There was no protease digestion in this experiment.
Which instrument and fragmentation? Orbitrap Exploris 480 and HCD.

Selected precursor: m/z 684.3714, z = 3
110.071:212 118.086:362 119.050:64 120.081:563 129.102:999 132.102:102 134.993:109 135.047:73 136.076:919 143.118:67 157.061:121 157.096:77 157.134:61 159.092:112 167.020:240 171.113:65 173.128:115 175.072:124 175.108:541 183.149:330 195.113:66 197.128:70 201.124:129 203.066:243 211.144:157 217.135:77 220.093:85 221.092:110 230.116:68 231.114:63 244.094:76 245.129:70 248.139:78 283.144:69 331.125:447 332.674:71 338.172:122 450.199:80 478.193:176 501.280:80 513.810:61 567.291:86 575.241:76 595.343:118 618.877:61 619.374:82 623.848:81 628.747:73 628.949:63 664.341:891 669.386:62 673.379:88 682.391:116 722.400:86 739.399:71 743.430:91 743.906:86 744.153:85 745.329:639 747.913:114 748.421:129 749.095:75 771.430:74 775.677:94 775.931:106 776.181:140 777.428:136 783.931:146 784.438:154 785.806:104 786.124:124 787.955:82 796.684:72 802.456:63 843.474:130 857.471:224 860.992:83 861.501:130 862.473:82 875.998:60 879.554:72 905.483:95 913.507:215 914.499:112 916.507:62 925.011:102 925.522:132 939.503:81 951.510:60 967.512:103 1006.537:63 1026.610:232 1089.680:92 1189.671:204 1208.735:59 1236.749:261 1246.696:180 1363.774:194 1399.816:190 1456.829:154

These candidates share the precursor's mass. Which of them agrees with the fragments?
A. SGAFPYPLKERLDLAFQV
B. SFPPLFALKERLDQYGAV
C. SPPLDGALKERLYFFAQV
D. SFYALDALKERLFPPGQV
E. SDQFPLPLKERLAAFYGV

Choice E, SDQFPLPLKERLAAFYGV. b and y ions matched: 2 for A, 3 for B, 3 for C, 2 for D and 14 for E.

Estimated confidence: 0.99
Peak assignments:
y1 118.086
imm(F) 120.081
imm(Y) 136.076
y2-H2O 157.096
a2 175.072
y2 175.108
b2 203.066
b3 331.125
y3 338.172
a4 450.199
b4 478.193
b5 575.241
y12-H2O^2 673.379
y12^2 682.391
b13^2 748.421
b14^2 783.931
b14^2 13C 784.438
b15^2 857.471
y15^2 860.992
y16-NH3^2 916.507
b17^2 967.512
y12 1363.774